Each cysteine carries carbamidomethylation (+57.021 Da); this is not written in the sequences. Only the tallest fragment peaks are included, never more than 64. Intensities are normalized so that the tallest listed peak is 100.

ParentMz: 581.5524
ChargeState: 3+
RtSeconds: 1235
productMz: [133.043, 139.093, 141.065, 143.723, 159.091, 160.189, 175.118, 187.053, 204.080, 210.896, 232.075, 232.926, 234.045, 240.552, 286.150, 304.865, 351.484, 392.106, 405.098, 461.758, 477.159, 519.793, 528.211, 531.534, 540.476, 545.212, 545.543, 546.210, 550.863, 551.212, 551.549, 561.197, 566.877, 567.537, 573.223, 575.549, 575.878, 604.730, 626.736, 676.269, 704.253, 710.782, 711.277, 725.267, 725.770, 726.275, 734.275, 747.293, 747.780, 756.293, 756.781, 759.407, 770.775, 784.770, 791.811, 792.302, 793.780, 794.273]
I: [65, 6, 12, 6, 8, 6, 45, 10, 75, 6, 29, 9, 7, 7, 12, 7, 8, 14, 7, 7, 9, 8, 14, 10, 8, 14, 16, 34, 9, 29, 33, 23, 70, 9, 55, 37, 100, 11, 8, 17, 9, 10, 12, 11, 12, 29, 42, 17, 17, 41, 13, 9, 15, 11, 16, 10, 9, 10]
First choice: CACVYGFTGPQCER with a calcium ion in place of two protons (+37.947 Da) (unlocalised)
Est. probability: 25%
Not ruled out: something unlisted, probability 75%
Neutral mass: 1741.635 Da
Peak annotations:
- a1, 133.043
- y1, 175.118
- a2, 204.080
- b2, 232.075
- b3, 392.106
- y13 3+, 528.211
- y9 2+, 545.212
- p-H2O 3+, 575.549
- p-NH3 3+, 575.878
- y10 2+, 626.736
- y11 2+, 676.269
- y12-H2O 2+, 747.293
- y12-NH3 2+, 747.780
- y12 2+, 756.293
- y13 2+, 791.811

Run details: In terms of species, the sample is from Homo sapiens. enzyme=trypsin. MS/MS on Q Exactive, fragmentation by HCD.